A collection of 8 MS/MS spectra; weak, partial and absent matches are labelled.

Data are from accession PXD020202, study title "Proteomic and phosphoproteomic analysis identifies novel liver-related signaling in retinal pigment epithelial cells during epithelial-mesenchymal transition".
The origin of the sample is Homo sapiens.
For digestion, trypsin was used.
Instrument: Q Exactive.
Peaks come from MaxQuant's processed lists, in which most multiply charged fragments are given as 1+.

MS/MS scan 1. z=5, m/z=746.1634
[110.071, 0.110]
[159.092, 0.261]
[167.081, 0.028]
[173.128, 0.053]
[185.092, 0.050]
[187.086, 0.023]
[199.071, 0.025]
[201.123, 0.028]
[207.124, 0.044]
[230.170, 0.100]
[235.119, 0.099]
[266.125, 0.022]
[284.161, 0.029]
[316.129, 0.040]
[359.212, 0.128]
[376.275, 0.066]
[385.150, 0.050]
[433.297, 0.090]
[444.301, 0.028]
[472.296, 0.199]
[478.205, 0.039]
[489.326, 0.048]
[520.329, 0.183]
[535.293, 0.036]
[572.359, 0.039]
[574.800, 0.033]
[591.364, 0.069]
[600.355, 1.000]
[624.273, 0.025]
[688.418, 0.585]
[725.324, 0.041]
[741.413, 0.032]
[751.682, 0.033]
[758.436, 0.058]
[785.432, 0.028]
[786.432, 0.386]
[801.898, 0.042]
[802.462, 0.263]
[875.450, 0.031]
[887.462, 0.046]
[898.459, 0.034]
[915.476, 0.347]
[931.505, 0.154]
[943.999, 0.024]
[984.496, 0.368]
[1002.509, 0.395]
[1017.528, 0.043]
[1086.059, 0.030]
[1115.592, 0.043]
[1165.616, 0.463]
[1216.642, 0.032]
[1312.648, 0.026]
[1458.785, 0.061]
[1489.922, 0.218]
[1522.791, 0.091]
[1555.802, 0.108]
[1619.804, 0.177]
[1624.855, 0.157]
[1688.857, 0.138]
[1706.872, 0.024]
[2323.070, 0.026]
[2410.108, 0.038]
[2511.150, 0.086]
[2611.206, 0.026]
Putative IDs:
* [+229.1629]-EIQWESLTTSAAEGAHPS[+79.9663]PLM[+15.9949]PHENPASGK[+229.1629]: likely
* [+229.1629]-EIQWESLTTS[+79.9663]AAEGAHPSPLM[+15.9949]PHENPASGK[+229.1629]: unlikely
* [+229.1629]-EIQWESLTT[+79.9663]SAAEGAHPSPLM[+15.9949]PHENPASGK[+229.1629]: unlikely
Organism: Homo sapiens | Neutral mass: 3725.781 Da
Matched peaks (top candidate): 376.28 is y1; 433.30 is y2; 520.33 is y3; 591.36 is y4; 688.42 is y5; 802.46 is y6; 931.51 is y7; 1165.62 is y9; 1312.65 is y10; 1522.79 is y12; 2323.07 is y20; 2410.11 is y21; 2511.15 is y22; 359.21 is b1; 472.30 is b2; 600.36 is b3; 786.43 is b4; 915.48 is b5; 1002.51 is b6; 1115.59 is b7; 1216.64 is b8; 785.43 is y6-NH3; 574.80 is y9-NH3++; 1458.79 is y12-CH4SO; 1688.86 is y14-H3PO4; 984.50 is b6-H2O; 444.30 is a2; 572.36 is a3; 758.44 is a4; 173.13 is int(SL-CO); 201.12 is int(SL); 207.12 is int(HP-CO); 235.12 is int(HP); 266.13 is int(GAH); 316.13 is int(WE); 478.21 is int(PHEN); 110.07 is immonium H; 159.09 is immonium W; 230.17 is tag ion

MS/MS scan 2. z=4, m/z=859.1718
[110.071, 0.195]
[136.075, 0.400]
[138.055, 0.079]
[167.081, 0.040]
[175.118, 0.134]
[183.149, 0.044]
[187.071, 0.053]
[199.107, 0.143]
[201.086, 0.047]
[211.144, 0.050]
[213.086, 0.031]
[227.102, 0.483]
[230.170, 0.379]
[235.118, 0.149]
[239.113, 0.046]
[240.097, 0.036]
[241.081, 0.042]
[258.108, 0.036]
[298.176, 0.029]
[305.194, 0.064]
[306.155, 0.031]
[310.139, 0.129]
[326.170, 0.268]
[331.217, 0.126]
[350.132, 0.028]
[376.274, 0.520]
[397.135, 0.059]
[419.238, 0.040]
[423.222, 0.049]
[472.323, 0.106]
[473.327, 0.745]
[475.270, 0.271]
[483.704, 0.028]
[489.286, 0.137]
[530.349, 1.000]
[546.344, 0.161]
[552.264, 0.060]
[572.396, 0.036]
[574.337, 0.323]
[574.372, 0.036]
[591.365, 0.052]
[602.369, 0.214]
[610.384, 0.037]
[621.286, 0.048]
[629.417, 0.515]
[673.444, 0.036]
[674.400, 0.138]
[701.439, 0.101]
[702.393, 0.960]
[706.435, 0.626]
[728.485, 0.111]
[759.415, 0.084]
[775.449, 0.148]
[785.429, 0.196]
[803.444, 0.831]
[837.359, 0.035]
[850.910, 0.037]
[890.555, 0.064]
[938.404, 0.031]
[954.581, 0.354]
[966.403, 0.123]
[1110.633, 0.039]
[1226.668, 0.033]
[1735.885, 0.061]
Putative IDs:
* [+229.1629]-TGSVQTPPDLES[+79.9663]SEEVDAAEGAPEVVGPK[+229.1629]: possible
* [+229.1629]-TGSVQTPPDLESS[+79.9663]EEVDAAEGAPEVVGPK[+229.1629]: possible
* [+229.1629]-TGSVQT[+79.9663]PPDLESSEEVDAAEGAPEVVGPK[+229.1629]: unlikely
Organism: Homo sapiens | Neutral mass: 3432.658 Da
Matched peaks (top candidate): 376.27 is y1; 473.33 is y2; 530.35 is y3; 629.42 is y4; 728.49 is y5; 954.58 is y7; 331.22 is b1; 475.27 is b3; 574.34 is b4; 702.39 is b5; 803.44 is b6; 785.43 is b6-H2O; 546.34 is a4; 674.40 is a5; 775.45 is a6; 187.07 is int(DA); 199.11 is int(TP); 201.09 is int(AE); 213.09 is int(PD); 227.10 is int(PE); 258.11 is int(DAA); 310.14 is int(PPD); 326.17 is int(PDL); 423.22 is int(PPDL); 552.26 is int(PPDLE); 230.17 is tag ion

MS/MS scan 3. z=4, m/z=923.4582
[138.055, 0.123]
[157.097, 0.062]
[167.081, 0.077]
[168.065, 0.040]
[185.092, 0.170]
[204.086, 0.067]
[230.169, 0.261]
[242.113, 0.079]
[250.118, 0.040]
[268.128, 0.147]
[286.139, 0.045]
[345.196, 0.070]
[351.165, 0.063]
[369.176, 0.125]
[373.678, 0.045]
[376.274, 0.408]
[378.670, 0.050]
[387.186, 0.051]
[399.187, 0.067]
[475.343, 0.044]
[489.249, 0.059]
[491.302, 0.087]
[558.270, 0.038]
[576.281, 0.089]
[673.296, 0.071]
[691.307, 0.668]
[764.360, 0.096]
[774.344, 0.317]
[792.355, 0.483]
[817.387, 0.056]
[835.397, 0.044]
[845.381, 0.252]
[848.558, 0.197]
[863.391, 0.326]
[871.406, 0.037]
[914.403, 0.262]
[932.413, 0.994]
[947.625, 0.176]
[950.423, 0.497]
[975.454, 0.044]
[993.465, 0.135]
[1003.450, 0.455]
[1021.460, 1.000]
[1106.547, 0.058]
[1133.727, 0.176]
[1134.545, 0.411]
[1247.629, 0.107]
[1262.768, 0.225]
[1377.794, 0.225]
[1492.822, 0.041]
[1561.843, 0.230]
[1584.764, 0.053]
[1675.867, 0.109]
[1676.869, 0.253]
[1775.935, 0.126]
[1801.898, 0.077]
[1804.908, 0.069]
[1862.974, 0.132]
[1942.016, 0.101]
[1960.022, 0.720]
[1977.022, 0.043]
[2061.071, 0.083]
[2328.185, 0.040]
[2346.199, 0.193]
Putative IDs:
* [+229.1629]-DSGSDTASAIIPSTTPSVDS[+79.9663]DDESVVK[+229.1629]DK[+229.1629]: probable
PTMs: a TMT 6/10/11-plex tag on the N-terminus, phosphorylation on S20, a TMT 6/10/11-plex tag on K27 and a TMT 6/10/11-plex tag on K29 | Error: +0.5 ppm | Bonds covered: 18 of 28 | Organism: Homo sapiens | Neutral mass: 3689.804 Da
Matched peaks: 376.27 is y1; 491.30 is y2; 848.56 is y3; 947.63 is y4; 1133.73 is y6; 1262.77 is y7; 1377.79 is y8; 1492.82 is y9; 345.20 is b1; 489.25 is b3; 576.28 is b4; 691.31 is b5; 792.36 is b6; 863.39 is b7; 950.42 is b8; 1021.46 is b9; 1134.55 is b10; 1247.63 is b11; 1561.84 is y10-H3PO4; 1676.87 is y11-H3PO4; 1775.94 is y12-H3PO4; 1862.97 is y13-H3PO4; 1960.02 is y14-H3PO4; 2061.07 is y15-H3PO4; 2346.20 is y18-H3PO4; 558.27 is b4-H2O; 673.30 is b5-H2O; 774.34 is b6-H2O; 845.38 is b7-H2O; 932.41 is b8-H2O; 1003.45 is b9-H2O; 764.36 is a6; 835.40 is a7; 993.47 is a9; 1106.55 is a10; 157.10 is int(PS-CO); 167.08 is int(PS-H2O); 185.09 is int(PS); 268.13 is int(PST-H2O); 286.14 is int(PST); 387.19 is int(PSTT); 399.19 is int(PSVD); 230.17 is tag ion

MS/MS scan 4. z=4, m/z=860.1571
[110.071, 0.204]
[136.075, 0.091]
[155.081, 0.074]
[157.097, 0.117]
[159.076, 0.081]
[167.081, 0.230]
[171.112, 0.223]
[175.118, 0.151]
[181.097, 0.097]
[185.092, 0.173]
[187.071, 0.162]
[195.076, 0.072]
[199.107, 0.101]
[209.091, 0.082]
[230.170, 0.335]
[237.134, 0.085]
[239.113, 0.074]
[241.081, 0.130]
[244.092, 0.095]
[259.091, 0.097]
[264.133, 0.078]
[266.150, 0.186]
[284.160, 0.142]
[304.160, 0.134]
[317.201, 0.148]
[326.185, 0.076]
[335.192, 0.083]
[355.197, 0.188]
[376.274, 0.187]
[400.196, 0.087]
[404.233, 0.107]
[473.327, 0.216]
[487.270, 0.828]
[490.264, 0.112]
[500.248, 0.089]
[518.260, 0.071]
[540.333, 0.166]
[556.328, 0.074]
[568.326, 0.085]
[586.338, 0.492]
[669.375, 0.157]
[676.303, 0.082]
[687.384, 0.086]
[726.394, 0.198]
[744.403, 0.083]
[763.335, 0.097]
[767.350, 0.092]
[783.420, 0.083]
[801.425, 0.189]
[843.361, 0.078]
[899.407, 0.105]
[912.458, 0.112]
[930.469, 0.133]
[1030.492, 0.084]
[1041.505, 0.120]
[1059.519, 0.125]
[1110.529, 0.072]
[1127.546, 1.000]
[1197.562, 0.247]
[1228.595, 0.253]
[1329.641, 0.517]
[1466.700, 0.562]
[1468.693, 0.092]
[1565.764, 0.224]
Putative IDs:
* [+229.1629]-SST[+79.9663]VTGGEEPTPSVAYVHTTPGLPSGWEER: probable
* [+229.1629]-SS[+79.9663]TVTGGEEPTPSVAYVHTTPGLPSGWEER: unlikely
PTMs: a TMT 6/10/11-plex tag on the N-terminus and phosphorylation on T3 | Error: -1.0 ppm | Bonds covered: 13 of 29 | Organism: Homo sapiens | Neutral mass: 3436.599 Da
Matched peaks (top candidate): 175.12 is y1; 304.16 is y2; 676.30 is y5; 763.34 is y6; 1030.49 is y9; 1127.55 is y10; 1228.60 is y11; 1329.64 is y12; 1466.70 is y13; 1565.76 is y14; 317.20 is b1; 404.23 is b2; 899.41 is b7; 843.36 is y7-NH3; 1110.53 is y10-NH3; 1468.69 is y28-H3PO4++; 487.27 is b3-H3PO4; 586.34 is b4-H3PO4; 687.38 is b5-H3PO4; 767.35 is b5-H2O; 744.40 is b6-H3PO4; 801.43 is b7-H3PO4; 930.47 is b8-H3PO4; 1059.52 is b9-H3PO4; 155.08 is int(PG); 157.10 is int(PS-CO); 159.08 is int(TG); 167.08 is int(PS-H2O); 171.11 is int(VA); 181.10 is int(PT-H2O); 185.09 is int(PS); 187.07 is int(GE); 199.11 is int(PT); 237.13 is int(VH); 239.11 is int(HT); 241.08 is int(EE-H2O); 244.09 is int(GGE); 259.09 is int(EE); 266.15 is int(PSV-H2O); 284.16 is int(PSV); 355.20 is int(PSVA); 400.20 is int(YVH); 518.26 is int(PSVAY); 110.07 is immonium H; 136.08 is immonium Y; 230.17 is tag ion

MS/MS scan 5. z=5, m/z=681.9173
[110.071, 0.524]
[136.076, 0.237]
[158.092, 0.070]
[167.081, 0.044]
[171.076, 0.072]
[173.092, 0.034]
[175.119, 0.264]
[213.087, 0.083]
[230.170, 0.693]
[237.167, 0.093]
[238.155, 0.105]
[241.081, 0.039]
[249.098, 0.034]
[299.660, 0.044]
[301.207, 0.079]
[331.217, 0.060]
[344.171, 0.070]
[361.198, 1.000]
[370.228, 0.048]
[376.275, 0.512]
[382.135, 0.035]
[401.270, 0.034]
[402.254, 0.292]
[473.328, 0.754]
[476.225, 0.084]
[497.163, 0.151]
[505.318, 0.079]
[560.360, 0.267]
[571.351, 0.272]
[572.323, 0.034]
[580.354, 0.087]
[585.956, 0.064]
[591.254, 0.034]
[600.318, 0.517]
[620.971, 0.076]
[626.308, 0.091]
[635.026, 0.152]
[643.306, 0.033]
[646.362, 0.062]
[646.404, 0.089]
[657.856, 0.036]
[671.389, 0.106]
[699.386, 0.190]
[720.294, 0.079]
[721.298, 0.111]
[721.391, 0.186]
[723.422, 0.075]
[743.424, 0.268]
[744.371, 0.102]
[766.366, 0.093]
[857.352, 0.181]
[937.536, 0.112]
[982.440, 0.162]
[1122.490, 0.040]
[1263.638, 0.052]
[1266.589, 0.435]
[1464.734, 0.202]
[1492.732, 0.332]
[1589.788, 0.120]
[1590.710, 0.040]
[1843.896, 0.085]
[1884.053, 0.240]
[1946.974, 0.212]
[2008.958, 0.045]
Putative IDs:
* [+229.1629]-IERDS[+79.9663]REHEEPTTSEM[+15.9949]AEETYSPK[+229.1629]: probable
PTMs: a TMT 6/10/11-plex tag on the N-terminus, phosphorylation on S5, oxidation on M16 and a TMT 6/10/11-plex tag on K24 | Error: +0.5 ppm | Bonds covered: 6 of 23 | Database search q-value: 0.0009 | Organism: Homo sapiens | Neutral mass: 3404.550 Da
Matched peaks: 376.28 is y1; 473.33 is y2; 237.17 is y2++; 560.36 is y3; 723.42 is y4; 743.42 is b4; 1590.71 is b10; 1492.73 is b10-H3PO4; 1589.79 is b11-H3PO4; 110.07 is immonium H; 136.08 is immonium Y; 230.17 is tag ion

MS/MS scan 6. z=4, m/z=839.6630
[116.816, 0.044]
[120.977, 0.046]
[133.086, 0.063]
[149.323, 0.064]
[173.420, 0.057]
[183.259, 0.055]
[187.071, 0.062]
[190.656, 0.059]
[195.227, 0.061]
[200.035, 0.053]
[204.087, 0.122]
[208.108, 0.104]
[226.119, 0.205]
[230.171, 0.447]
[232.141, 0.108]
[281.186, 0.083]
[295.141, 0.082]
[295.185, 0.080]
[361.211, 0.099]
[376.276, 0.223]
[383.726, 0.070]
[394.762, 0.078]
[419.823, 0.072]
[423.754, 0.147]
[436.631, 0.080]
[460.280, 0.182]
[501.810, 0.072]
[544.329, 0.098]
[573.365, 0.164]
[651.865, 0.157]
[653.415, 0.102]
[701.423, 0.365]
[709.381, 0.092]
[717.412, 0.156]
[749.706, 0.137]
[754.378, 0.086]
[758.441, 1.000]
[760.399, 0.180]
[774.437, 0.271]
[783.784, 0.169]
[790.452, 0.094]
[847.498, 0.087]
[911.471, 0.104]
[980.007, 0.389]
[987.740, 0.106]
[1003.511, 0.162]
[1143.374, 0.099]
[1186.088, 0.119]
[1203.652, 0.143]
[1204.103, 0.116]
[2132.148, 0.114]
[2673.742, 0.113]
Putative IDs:
* [+229.1629]-MVIQGPSS[+79.9663]PQGEAM[+15.9949]VTDVLEDQK[+229.1629]EGR: likely
* [+229.1629]-MVIQGPS[+79.9663]SPQGEAM[+15.9949]VTDVLEDQK[+229.1629]EGR: unlikely
* [+229.1629]-MVIQGPSSPQGEAM[+15.9949]VT[+79.9663]DVLEDQK[+229.1629]EGR: unlikely
Organism: Homo sapiens | Neutral mass: 3354.623 Da
Matched peaks (top candidate): 232.14 is y2; 423.75 is y5++; 1203.65 is y8; 651.87 is y9++; 709.38 is y10++; 749.71 is y18+++; 361.21 is b1; 460.28 is b2; 573.37 is b3; 701.42 is b4; 758.44 is b5; 544.33 is int(K[+229.1629]EG); 230.17 is tag ion

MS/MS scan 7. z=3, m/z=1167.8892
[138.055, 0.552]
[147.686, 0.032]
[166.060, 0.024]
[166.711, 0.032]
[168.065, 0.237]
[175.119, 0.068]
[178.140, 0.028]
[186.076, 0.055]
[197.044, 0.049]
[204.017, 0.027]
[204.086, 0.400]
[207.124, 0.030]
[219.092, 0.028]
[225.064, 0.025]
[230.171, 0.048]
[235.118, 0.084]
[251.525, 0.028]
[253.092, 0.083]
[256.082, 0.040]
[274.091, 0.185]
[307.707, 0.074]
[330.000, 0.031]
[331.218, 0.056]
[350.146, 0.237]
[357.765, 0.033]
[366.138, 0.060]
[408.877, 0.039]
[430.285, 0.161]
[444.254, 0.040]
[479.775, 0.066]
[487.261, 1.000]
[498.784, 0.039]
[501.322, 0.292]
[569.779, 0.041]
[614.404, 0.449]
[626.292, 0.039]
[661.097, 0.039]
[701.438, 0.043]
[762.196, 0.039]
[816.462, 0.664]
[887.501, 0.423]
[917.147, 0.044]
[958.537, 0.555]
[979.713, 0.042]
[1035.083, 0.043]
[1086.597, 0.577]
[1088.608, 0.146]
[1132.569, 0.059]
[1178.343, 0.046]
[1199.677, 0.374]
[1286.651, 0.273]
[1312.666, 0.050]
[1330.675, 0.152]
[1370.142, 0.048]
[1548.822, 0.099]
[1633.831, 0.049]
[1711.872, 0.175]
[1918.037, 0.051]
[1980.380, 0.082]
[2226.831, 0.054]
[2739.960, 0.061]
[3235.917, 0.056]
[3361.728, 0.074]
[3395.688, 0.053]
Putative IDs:
* [+229.1629]-TVAISDAAQLPHDYC[+57.0215]TTPGGTLFSTT[+79.9663]PGGTR: possible
* [+229.1629]-TVAISDAAQLPHDYC[+57.0215]TTPGGTLFS[+79.9663]TTPGGTR: unlikely
* [+229.1629]-TVAISDAAQLPHDYC[+57.0215]TTPGGT[+79.9663]LFSTTPGGTR: unlikely
* [+229.1629]-TVAISDAAQLPHDYC[+57.0215]TTPGGTLFST[+79.9663]TPGGTR: unlikely
Organism: Homo sapiens | Neutral mass: 3500.646 Da
Matched peaks (top candidate): 175.12 is y1; 487.26 is y5; 331.22 is b1; 430.29 is b2; 501.32 is b3; 614.40 is b4; 701.44 is b5; 816.46 is b6; 887.50 is b7; 958.54 is b8; 1086.60 is b9; 1199.68 is b10; 1548.82 is b13; 1711.87 is b14; 1330.68 is y14-H3PO4; 207.12 is int(PH-CO); 235.12 is int(PH); 253.09 is int(HD); 350.15 is int(PHD); 230.17 is tag ion

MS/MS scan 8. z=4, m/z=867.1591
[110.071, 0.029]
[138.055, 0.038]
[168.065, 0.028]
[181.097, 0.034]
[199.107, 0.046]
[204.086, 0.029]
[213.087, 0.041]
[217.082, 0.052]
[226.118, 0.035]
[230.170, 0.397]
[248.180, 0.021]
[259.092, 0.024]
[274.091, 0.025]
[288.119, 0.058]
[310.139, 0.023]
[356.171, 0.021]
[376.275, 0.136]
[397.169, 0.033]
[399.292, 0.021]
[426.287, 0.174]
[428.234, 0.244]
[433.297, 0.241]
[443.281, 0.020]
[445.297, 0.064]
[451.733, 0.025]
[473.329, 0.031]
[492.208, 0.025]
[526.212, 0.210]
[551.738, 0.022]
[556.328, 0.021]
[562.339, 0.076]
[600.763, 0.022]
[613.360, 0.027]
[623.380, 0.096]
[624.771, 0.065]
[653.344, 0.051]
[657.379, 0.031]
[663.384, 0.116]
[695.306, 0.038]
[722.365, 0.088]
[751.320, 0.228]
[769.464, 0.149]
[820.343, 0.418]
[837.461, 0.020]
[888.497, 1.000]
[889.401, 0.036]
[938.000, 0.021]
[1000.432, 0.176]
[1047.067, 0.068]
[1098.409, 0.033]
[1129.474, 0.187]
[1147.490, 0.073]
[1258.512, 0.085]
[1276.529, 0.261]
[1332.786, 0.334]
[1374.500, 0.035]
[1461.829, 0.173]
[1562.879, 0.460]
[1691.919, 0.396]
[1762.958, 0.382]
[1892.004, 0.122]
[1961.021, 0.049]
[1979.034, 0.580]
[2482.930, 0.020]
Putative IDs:
* [+229.1629]-S[+79.9663]EPQS[+79.9663]PTEELSEAETESK[+229.1629]PQTEGK[+229.1629]: confident
PTMs: a TMT 6/10/11-plex tag on the N-terminus, phosphorylation on S1, phosphorylation on S5, a TMT 6/10/11-plex tag on K18 and a TMT 6/10/11-plex tag on K24 | Error: -0.6 ppm | Bonds covered: 17 of 23 | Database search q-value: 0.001 | Organism: Homo sapiens | Neutral mass: 3464.607 Da
Matched peaks: 376.28 is y1; 433.30 is y2; 562.34 is y3; 663.38 is y4; 888.50 is y6; 623.38 is y7++; 1332.79 is y8; 1461.83 is y9; 1562.88 is y10; 1691.92 is y11; 1762.96 is y12; 1892.00 is y13; 1979.03 is y14; 397.17 is b1; 526.21 is b2; 751.32 is b4; 1374.50 is b9; 837.46 is y11-H2O++; 1961.02 is y14-H2O; 428.23 is b2-H3PO4; 653.34 is b4-H3PO4; 820.34 is b5-H3PO4; 1098.41 is b7-H2O; 1147.49 is b8-H3PO4; 1276.53 is b9-H3PO4; 181.10 is int(PT-H2O); 199.11 is int(PT); 217.08 is int(SE); 226.12 is int(PQ); 259.09 is int(EE); 288.12 is int(SEA); 445.30 is int(SK[+229.1629]); 230.17 is tag ion